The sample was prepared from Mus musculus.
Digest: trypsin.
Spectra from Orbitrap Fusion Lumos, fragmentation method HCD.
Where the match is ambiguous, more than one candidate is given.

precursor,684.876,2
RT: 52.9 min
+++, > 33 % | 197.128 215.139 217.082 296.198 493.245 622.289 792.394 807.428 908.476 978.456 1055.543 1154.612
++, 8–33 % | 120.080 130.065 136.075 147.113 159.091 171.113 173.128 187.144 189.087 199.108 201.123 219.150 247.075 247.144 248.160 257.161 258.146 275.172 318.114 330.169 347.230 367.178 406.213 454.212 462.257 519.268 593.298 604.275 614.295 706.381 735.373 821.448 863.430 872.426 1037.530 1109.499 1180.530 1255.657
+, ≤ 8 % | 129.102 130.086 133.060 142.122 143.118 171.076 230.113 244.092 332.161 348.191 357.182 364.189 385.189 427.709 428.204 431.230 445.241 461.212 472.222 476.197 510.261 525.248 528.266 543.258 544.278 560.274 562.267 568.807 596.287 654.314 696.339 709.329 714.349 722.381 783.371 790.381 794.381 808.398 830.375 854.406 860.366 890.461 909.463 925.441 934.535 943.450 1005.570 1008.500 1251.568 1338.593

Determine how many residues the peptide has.
The peptide has 12 residues.

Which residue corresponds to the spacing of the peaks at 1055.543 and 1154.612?
Taking the difference yields 99.069, in agreement with valine (V), residue mass 99.068.

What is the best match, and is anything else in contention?
LTVFTTLMDVTK
Confidence: 99%

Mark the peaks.
1055.543,y(9)
908.476,y(8)
1154.612,y(10)
296.198,b(3)-18
807.428,y(7)
215.139,b(2)
197.128,b(2)-18
187.144,a(2)
593.298,y(5)
706.381,y(6)
173.128,TV-28 internal
462.257,y(4)
1255.657,y(11)
219.150,VF-28 internal
120.080,Imm-F
201.123,TV internal
248.160,y(2)
147.113,y(1)
247.075,MD internal
1037.530,y(9)-18
347.230,y(3)
519.268,y(9)-18^2+
247.144,VF internal
129.102,y(1)-18
130.086,y(1)-17
890.461,y(8)-18
348.191,TVF internal
568.807,y(10)-18^2+

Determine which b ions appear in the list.
b2.

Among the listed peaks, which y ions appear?
y1, y2, y3, y4, y5, y6, y7, y8, y9, y10 and y11.

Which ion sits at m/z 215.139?
At m/z 215.139 the ion is b(2), which denotes the first 2 residues (LT), charge 1+.